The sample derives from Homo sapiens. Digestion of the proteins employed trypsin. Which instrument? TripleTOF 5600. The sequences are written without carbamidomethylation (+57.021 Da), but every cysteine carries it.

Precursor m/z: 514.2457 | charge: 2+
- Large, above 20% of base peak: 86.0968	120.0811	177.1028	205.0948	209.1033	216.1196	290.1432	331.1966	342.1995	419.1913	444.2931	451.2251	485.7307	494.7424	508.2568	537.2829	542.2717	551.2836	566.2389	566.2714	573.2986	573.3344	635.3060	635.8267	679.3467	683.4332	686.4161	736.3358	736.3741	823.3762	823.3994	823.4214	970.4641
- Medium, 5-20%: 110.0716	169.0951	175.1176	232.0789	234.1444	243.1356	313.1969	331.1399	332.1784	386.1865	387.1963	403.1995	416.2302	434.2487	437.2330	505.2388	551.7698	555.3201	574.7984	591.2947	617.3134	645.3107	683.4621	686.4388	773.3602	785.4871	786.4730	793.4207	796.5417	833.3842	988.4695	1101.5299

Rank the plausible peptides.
{"GFSGIFEDR": "99%"}

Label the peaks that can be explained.
86.0968 Imm-L/I, 120.0811 Imm-F, 175.1176 y1, 177.1028 a2, 205.0948 b2, 290.1432 y2, 331.1399 b4-H2O, 403.1995 y7-H2O²⁺, 419.1913 y3, 485.7307 y8²⁺, 505.2388 prec-H2O²⁺, 591.2947 b6-H2O, 679.3467 y5, 736.3741 y6, 823.3994 y7, 970.4641 y8

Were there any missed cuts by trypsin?
No site was missed.

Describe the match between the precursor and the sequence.
The theoretical m/z is 514.2458, which gives an error of -0.2 ppm.

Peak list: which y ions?
y1, y2, y3, y5, y6, y7 and y8.